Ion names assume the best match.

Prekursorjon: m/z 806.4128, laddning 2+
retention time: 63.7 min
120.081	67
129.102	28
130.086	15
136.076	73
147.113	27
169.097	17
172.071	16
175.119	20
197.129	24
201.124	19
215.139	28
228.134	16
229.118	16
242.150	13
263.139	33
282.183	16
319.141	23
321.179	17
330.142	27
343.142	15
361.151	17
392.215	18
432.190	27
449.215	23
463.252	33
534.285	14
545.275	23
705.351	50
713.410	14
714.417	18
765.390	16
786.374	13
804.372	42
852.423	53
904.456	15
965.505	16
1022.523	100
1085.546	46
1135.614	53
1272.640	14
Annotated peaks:
  147.113 y1 +K
  321.179 y3 +SS
  392.215 y4 +A
  463.252 y5 +A
  534.285 y6 +A
  705.351 y8 +GN
  852.423 y9 +F
  965.505 y10 +L
  1022.523 y11 +G
  1135.614 y12 +L
  330.142 b4
  129.102 y1-H2O
  130.086 y1-NH3
  172.071 internal NG
  319.141 internal NGF
  120.081 Imm-F
Likeliest peptide: ASNGFLGLFGNAAASSK
Probability correct: 0.99
Runners-up: none close
Modified residues: none | Share of listed intensity explained: 50% | Cleavages seen: 11 of 16 | Order not fixed by the main ion series: A1-G4, G10-N11

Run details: Protease for the digest: trypsin. Fragmentation technique: HCD.